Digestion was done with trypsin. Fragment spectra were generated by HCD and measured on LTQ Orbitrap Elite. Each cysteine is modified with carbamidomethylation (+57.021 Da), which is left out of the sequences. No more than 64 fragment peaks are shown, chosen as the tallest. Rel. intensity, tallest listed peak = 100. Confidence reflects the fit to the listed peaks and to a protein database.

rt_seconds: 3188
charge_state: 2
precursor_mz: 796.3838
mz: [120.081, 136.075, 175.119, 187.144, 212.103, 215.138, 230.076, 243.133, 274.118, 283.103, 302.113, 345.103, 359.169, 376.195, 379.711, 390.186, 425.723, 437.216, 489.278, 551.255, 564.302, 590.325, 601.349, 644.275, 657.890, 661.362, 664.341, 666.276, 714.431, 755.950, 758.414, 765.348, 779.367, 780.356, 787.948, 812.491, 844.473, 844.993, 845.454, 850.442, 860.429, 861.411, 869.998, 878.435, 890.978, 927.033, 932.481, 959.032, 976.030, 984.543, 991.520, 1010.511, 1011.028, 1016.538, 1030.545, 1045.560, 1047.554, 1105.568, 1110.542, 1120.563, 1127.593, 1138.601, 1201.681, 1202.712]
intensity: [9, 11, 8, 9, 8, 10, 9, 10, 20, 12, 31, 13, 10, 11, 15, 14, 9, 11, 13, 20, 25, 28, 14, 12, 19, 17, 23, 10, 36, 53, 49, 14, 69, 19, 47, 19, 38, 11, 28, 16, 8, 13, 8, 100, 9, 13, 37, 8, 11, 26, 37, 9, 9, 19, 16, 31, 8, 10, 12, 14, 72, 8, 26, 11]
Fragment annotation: 1127.593 y(10), 844.473 y(8), 302.113 b(2), 564.302 y(10)^2+, 274.118 a(2), 1030.545 y(9), 489.278 y(4), 136.075 Imm-Y, 175.119 y(1)
Ranking:
  DWYPWGNLANSLR (99%)
Molecular formula: C74H102N20O20
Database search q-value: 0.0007
Order not shown by the fragments: D1-W2, G6-A9, N10-L12